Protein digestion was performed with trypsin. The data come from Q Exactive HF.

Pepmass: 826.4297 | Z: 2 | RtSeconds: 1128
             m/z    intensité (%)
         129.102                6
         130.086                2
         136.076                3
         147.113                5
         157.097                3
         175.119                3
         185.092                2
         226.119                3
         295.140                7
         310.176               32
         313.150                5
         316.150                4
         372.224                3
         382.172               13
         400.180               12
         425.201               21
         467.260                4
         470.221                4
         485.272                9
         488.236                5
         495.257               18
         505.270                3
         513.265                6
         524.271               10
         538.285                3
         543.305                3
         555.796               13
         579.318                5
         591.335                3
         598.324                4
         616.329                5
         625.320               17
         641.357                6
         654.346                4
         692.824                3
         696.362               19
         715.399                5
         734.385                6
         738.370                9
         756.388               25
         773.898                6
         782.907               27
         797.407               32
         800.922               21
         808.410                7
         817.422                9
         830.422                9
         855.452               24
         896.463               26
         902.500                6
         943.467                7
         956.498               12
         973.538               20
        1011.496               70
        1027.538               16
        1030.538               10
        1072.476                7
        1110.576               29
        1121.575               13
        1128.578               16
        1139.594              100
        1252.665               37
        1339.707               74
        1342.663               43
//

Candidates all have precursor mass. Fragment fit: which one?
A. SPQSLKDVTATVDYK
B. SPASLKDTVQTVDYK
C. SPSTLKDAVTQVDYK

Answer A: SPQSLKDVTATVDYK. b and y ions matched: 25 for A, 11 for B and 9 for C.

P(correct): 99%
Peaks accounted for: {"147.113": "y1 +K", "310.176": "y2 +Y", "425.201": "y3 +D", "524.271": "y4 +V", "625.320": "y5 +T", "696.362": "y6 +A", "797.407": "y7 +T", "896.463": "y8 +V", "1011.496": "y9 +D", "1139.594": "y10 +K", "1252.665": "y11 +L", "1339.707": "y12 +S", "734.385": "y13(2+) +Q", "782.907": "y14(2+) +P", "185.092": "b2 +SP", "313.150": "b3 +Q", "400.180": "b4 +S", "513.265": "b5 +L", "641.357": "b6 +K", "756.388": "b7 +D", "855.452": "b8 +V", "956.498": "b9 +T", "1027.538": "b10 +A", "1128.578": "b11 +T", "1342.663": "b13 +VD", "129.102": "y1-H2O", "130.086": "y1-NH3", "1121.575": "y10-H2O", "773.898": "y14-H2O(2+)", "295.140": "b3-H2O", "382.172": "b4-H2O", "495.257": "b5-H2O", "738.370": "b7-H2O", "505.270": "b10-H2O(2+)", "1110.576": "b11-H2O", "555.796": "b11-H2O(2+)", "157.097": "a2", "485.272": "a5", "817.422": "p-H2O(2+)", "226.119": "internal-PQ", "316.150": "internal-DVT", "136.076": "Imm-Y"}